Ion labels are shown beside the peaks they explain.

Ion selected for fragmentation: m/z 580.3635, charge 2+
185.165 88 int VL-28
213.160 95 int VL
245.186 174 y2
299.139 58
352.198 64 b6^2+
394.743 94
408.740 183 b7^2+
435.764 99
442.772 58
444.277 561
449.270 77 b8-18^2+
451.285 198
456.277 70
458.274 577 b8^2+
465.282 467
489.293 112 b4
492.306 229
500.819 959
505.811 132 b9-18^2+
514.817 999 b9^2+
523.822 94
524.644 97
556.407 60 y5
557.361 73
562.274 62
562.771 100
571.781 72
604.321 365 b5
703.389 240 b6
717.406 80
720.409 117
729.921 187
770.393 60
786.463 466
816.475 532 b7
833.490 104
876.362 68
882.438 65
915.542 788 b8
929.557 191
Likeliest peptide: GRFKDVLVLL
Probability correct: 0.99
Modified residues: none | Molecular formula: C55H94N14O13 | Matched intensity: 49% | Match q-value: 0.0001 | Source protein: Rho guanine nucleotide exchange factor 2 (ARHGEF2, Q92974) | Residues: 486-495 | Species: Homo sapiens | Observed mass: 1158.712 Da

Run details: Sample organism: Homo sapiens. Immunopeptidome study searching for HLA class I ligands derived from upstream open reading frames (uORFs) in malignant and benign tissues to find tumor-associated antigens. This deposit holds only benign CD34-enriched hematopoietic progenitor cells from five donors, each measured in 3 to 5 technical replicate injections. Sample conditions: material: CD34-enriched hematopoietic progenitor cells from mobilized blood; clinical group: benign (no hematological malignancy); extract: HLA class I peptides (W6/32 immunoaffinity); method: nano-LC-MS/MS, Orbitrap Fusion Lumos, CID, positive. Take into account that no protease digestion was applied to these peptides. Peptide fragmentation: CID.